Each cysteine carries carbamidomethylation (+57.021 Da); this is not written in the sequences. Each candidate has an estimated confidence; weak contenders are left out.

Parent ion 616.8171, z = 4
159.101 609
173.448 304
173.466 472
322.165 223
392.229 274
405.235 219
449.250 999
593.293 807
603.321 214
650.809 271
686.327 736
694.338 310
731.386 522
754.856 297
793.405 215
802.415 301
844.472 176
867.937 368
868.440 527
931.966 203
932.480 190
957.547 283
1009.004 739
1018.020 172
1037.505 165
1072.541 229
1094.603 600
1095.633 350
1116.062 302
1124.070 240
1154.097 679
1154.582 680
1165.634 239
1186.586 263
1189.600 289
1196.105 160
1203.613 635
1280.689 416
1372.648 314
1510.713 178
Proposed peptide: AFVGGGPQLLHADTIYSGADRYR
Estimated confidence: 99%
Modifications: none | Elemental formula: C110H166N32O33 | Protein match: B9 domain-containing protein 2 (B9d2, Q3UK10) | Position in protein: 126-148 | Species: Mus musculus | Residues whose order the peaks leave open: A1-G4, G6-P7, T14-A19, D20-R21
Labelled peaks:
159.101 609 z1
173.448 304 ?
173.466 472 ?
322.165 223 z2
392.229 274 c4
405.235 219 ?
449.250 999 c5
593.293 807 z4
603.321 214 c7
650.809 271 z11++
686.327 736 z12++
694.338 310 ?
731.386 522 c8
754.856 297 z13++
793.405 215 ?
802.415 301 ?
844.472 176 c9
867.937 368 z15++
868.440 527 z15++ iso1
931.966 203 z16++
932.480 190 ?
957.547 283 c10
1009.004 739 z18++
1018.020 172 ?
1037.505 165 z19++
1072.541 229 c21++
1094.603 600 c11
1095.633 350 ?
1116.062 302 ?
1124.070 240 ?
1154.097 679 c22++
1154.582 680 ?
1165.634 239 c12
1186.586 263 z10+H
1189.600 289 ?
1196.105 160 ?
1203.613 635 ?
1280.689 416 c13
1372.648 314 z12+H
1510.713 178 ?

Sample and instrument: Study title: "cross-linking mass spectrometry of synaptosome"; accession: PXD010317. This one is from Mus musculus. Conditions of this sample: run type: fraction series; strain: C57BL/6; material: cerebellum; extract: synaptosome fraction; treatment: DSSO cross-linking; fraction: SCX fraction 18. The protein sample was treated with trypsin for digestion. Fragmentation by ETD; spectra measured on LTQ Orbitrap Elite.